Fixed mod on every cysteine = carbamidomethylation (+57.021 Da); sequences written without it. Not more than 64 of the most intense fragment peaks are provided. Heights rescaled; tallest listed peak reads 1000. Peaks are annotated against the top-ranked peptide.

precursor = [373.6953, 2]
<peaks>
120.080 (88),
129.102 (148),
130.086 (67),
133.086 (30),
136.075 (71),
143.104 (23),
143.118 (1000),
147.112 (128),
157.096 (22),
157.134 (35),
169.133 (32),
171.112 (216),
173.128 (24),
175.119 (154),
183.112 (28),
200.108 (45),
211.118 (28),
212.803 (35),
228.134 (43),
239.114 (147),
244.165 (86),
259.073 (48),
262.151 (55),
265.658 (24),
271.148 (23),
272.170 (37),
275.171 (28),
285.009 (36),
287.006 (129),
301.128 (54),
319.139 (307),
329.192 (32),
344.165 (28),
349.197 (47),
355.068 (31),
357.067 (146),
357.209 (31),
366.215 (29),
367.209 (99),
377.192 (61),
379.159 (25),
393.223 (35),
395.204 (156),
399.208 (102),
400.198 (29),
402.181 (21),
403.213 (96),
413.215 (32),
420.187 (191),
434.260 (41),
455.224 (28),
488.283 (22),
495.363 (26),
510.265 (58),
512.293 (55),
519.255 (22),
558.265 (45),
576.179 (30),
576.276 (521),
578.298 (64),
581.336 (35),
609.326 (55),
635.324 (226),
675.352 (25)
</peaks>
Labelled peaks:
- y2, 319.14
- y3, 420.19
- y4, 519.26
- y5, 576.28
- b2, 171.11
- b3, 228.13
- y2-H2O, 301.13
- y3-H2O, 402.18
- y5-H2O, 558.27
- a2, 143.12
- int VG-CO, 129.10
- int VG, 157.10
- int TH-CO, 211.12
- int TH, 239.11
- int GVTH, 395.20
- imm. Y, 136.08
Assignment: AVGVTHY 98%
Monoisotopic mass: 745.3759 Da
Backbone bonds with an ion: 4 of 6
Termini: one end was not made by the enzyme
Residues the ladder does not order: A1-V2, H6-Y7

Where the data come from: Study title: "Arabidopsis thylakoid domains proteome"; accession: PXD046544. This one is from Arabidopsis thaliana. Experimental condition: strain: Col-0; genotype: wild type; material: thylakoid stroma lamellae fraction. The peptides result from digestion with trypsin. How were the spectra acquired? On Q Exactive, using HCD.